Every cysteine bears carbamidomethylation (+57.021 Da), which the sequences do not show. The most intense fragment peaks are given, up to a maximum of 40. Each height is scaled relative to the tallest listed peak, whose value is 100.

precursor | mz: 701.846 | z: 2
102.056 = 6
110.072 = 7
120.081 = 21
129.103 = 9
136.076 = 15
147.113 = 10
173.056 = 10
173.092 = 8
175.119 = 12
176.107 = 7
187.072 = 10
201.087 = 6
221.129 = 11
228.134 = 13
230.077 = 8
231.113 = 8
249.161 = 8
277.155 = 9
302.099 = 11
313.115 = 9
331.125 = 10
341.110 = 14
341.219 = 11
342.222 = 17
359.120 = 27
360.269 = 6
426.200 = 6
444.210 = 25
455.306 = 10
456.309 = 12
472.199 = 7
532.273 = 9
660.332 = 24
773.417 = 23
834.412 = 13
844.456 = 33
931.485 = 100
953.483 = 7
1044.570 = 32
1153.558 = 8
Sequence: GN[Deamidated]GEISAIQEVER (confidence 0.98)
Theoretical neutral mass: 1401.6736 Da
Intensity explained: 61%
Backbone bonds with an ion: 9 of 12
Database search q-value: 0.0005
From protein: Orotate phosphoribosyltransferase (pyrE, Q7MY25)
Location: 160-172
Order not fixed by the main ion series: G1-N2, E10-E12
Ions assigned:
931.485: y8+
844.456: y7+
1044.570: y9+
359.120: b4+
444.210: a5+
660.332: y5+
773.417: y6+
341.110: b4-H2O+
175.119: y1+
302.099: int N[Deamidated]GE
187.072: int GE
331.125: a4+
173.056: b2+
532.273: y4+
230.077: b3+
472.199: b5+
102.056: imm. E

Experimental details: Organism: Photorhabdus laumondii. The peptides come from proteins digested with trypsin. The measurements were made on Q Exactive.